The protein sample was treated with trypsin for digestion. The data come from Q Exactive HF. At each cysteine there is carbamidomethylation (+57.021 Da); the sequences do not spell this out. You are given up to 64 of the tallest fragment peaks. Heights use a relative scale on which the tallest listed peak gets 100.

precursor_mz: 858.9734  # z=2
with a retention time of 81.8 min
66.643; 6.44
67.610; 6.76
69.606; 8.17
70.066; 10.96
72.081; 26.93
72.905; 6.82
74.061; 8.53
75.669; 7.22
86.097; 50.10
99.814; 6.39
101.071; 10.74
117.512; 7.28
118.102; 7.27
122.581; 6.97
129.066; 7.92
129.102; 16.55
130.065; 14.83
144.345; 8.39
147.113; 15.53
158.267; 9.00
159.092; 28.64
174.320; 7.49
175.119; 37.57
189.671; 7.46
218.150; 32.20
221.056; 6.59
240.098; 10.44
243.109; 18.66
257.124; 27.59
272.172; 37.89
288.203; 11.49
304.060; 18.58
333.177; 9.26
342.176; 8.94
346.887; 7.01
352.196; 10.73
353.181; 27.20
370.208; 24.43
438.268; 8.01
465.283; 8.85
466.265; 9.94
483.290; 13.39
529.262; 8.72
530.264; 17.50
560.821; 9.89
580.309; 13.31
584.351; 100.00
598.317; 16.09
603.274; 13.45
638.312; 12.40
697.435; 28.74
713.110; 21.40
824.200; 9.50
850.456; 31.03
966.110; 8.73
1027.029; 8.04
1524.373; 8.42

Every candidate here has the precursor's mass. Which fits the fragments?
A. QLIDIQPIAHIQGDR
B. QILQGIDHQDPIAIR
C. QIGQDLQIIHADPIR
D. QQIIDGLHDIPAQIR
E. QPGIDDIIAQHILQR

(D)
Matched b and y ions stand at 1 for A, 3 for B, 2 for C, 8 for D and 1 for E.

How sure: high, 99%
Labelled peaks: {"175.119": "y(1)+", "288.203": "y(2)+", "584.351": "y(5)+", "697.435": "y(6)+", "257.124": "b(2)+", "370.208": "b(3)+", "483.290": "b(4)+", "598.317": "b(5)+", "240.098": "b(2)-NH3+", "352.196": "b(3)-H2O+", "353.181": "b(3)-NH3+", "465.283": "b(4)-H2O+", "466.265": "b(4)-NH3+", "580.309": "b(5)-H2O+", "638.312": "b(6)-NH3+", "101.071": "a(1)+", "850.456": "precursor-NH3++", "70.066": "imm P", "86.097": "imm L/I"}